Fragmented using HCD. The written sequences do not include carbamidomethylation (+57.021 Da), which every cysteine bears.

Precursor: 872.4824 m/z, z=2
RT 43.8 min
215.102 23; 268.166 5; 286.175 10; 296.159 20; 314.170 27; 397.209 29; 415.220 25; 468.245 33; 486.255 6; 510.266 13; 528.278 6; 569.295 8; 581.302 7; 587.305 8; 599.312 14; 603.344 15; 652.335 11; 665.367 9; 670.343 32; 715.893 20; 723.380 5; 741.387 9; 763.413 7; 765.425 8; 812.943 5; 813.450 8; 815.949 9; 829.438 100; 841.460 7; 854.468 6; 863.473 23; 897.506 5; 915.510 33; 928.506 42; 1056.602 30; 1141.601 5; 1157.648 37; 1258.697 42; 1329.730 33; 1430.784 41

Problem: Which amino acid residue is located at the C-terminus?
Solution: T, threonine.

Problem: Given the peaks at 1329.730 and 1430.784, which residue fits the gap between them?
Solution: Observed difference: 101.054. Matching residue: threonine (T). Residue mass: 101.048.

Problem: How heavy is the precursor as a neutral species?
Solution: Computed: 1742.950 Da. Method: (m/z − 1.00728) × 2.

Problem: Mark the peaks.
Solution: 215.102 b2; 286.175 a3; 296.159 b3-H2O; 314.170 b3; 397.209 b4-H2O; 415.220 b4; 468.245 b5-H2O; 486.255 b5; 569.295 b6-H2O; 587.305 b6; 603.344 y5; 665.367 y12++; 670.343 b7-H2O; 715.893 y13++; 763.413 b14++; 765.425 y14++; 812.943 b15++; 813.450 b15++ iso1; 815.949 y15++; 829.438 y7; 863.473 precursor-H2O++; 897.506 b9-H2O; 915.510 b9; 928.506 y8; 1056.602 y9; 1141.601 b11; 1157.648 y10; 1258.697 y11; 1329.730 y12; 1430.784 y13

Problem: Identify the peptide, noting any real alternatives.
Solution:
1) [Acetyl]-ATVTATTKVPEIRDVT: probable, 90%

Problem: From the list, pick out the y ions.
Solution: y5, y7, y8, y9, y10, y11, y12, y13, y14 and y15.